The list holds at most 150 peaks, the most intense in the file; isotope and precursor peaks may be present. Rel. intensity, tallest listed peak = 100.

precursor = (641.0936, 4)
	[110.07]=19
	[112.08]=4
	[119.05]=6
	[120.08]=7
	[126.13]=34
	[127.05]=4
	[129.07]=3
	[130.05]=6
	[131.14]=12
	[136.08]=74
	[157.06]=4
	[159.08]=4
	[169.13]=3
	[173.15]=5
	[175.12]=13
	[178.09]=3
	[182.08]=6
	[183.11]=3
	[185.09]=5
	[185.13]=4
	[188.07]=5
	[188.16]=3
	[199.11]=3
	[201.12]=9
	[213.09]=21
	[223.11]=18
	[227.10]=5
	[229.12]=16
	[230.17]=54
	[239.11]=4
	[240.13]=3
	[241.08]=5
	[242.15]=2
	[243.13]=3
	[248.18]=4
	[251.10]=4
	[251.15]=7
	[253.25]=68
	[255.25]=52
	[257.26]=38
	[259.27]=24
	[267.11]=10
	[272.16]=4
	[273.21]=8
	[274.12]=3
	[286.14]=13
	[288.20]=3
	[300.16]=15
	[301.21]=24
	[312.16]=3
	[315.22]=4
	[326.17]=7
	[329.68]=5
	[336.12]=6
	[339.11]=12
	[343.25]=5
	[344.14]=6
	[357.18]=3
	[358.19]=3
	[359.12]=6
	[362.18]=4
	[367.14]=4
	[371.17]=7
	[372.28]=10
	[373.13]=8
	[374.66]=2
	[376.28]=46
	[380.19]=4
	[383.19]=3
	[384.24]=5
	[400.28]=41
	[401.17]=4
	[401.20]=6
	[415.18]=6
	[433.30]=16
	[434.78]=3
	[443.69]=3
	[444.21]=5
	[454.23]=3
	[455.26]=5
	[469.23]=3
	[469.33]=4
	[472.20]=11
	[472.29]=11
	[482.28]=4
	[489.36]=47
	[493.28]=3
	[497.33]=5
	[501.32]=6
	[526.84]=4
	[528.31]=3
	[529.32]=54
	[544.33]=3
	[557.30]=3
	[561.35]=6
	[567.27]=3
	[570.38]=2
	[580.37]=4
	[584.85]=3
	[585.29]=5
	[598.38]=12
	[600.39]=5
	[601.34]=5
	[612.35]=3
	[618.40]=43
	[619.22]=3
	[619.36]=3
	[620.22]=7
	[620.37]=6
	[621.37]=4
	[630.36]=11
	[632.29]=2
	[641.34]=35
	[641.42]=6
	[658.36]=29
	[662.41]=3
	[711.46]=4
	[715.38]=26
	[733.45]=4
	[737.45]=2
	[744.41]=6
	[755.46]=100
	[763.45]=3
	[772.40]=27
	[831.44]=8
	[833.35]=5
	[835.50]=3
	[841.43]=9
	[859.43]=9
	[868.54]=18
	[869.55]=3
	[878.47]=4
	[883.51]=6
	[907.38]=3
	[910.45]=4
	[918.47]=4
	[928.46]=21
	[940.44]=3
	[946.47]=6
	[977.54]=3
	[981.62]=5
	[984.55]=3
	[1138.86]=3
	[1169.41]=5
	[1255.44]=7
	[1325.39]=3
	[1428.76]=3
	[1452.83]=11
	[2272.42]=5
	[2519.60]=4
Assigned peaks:
* 110.07 = H immonium
* 126.13 = reporter
* 131.14 = reporter
* 136.08 = Y immonium
* 185.13 = internal AL
* 201.12 = internal VE-CO
* 223.11 = internal SY-CO
* 229.12 = internal VE
* 230.17 = intact tag
* 239.11 = internal HE-CO
* 243.13 = internal EL
* 251.10 = internal SY
* 251.15 = internal IH
* 267.11 = internal HE
* 273.21 = a1
* 286.14 = internal GDI
* 300.16 = internal IDA
* 301.21 = b1
* 336.12 = internal YGD
* 344.14 = internal DID
* 362.18 = internal IHE-H2O
* 372.28 = a2
* 373.13 = internal EEGG
* 376.28 = y1
* 380.19 = internal IHE
* 400.28 = b2
* 401.17 = internal GDID
* 415.18 = internal VEEG
* 434.78 = y5++
* 489.36 = y2
* 493.28 = internal LIHE
* 501.32 = a3
* 526.84 = y7++
* 529.32 = b3
* 600.39 = y3-H2O
* 618.40 = y3
* 630.36 = a4
* 658.36 = b4
* 715.38 = b5
* 737.45 = y4-H2O
* 744.41 = a6
* 755.46 = y4
* 772.40 = b6
* 831.44 = a7
* 841.43 = b7-H2O
* 859.43 = b7
* 868.54 = y5
* 869.55 = y5 13C
* 918.47 = a8
* 928.46 = b8-H2O
* 946.47 = b8
* 981.62 = y6
* 1452.83 = y11
Potential peptides:
#1 [TMT6plex]-AVEEGGSSYGDIDALIHELK[TMT6plex] - confident
PTMs: a TMT 6/10/11-plex tag on the N-terminus and a TMT 6/10/11-plex tag on K20
Calculated monoisotopic mass: 2560.3426 Da
Error: +1.0 ppm
Precursor neutral mass: 2560.345 Da
Residues whose order the peaks leave open: G10-D13

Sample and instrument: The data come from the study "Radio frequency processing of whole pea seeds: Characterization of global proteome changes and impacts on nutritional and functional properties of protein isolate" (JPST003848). Sample organism: Lathyrus oleraceus subsp. oleraceus. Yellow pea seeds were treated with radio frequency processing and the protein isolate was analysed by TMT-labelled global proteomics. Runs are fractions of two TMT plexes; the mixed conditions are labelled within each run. The sample: material: seed protein isolate. Proteins were subjected to digestion with trypsin. Instrument | Q Exactive.